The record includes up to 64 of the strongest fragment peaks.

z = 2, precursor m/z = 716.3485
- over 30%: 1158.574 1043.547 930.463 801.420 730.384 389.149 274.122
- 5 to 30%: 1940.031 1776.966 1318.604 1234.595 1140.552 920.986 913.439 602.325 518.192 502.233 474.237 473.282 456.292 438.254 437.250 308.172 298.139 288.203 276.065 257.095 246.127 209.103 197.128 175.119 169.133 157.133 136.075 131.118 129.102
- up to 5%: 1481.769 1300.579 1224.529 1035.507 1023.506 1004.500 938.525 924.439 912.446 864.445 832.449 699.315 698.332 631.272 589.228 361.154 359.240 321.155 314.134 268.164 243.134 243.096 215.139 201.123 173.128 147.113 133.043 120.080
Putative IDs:
* LC[Carbamidomethyl]DIEAQENALR 99%
Mods: carbamidomethylation on C2
Precursor neutral mass: 1430.682 Da
Stretches of unproven order: none
Annotated peaks:
- y(1), 175.119
- y(2), 288.203
- y(3), 359.240
- y(4), 473.282
- y(5), 602.325
- y(6), 730.384
- y(7), 801.420
- y(8), 930.463
- y(9), 1043.547
- y(10), 1158.574
- y(11), 1318.604
- b(2), 274.122
- b(3), 389.149
- b(4), 502.233
- b(5), 631.272
- y(8)-H2O, 912.446
- y(8)-NH3, 913.439
- a(2), 246.127
- a(3), 361.154
- a(4), 474.237
- internal IE-CO, 215.139
- internal IE, 243.134
- internal C[Carbamidomethyl]D, 276.065
- internal C[Carbamidomethyl]DIE, 518.192
- imm(C(cam)), 133.043

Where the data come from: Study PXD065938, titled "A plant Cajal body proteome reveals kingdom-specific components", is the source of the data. Sample: Nicotiana benthamiana. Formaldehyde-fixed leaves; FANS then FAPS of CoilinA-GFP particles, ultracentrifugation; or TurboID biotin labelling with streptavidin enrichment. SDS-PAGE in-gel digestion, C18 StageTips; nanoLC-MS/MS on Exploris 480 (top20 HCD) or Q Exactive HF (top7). Recorded for this sample: material: leaf nuclear fractions and isolated Cajal bodies; extract: fluorescence-activated sorted nuclei and particles, crosslink reversed; method: label-free, Orbitrap Exploris 480, top20 HCD; pooled peak list. enzyme=trypsin. The software merged each recognised isotope cluster into one peak at charge 1.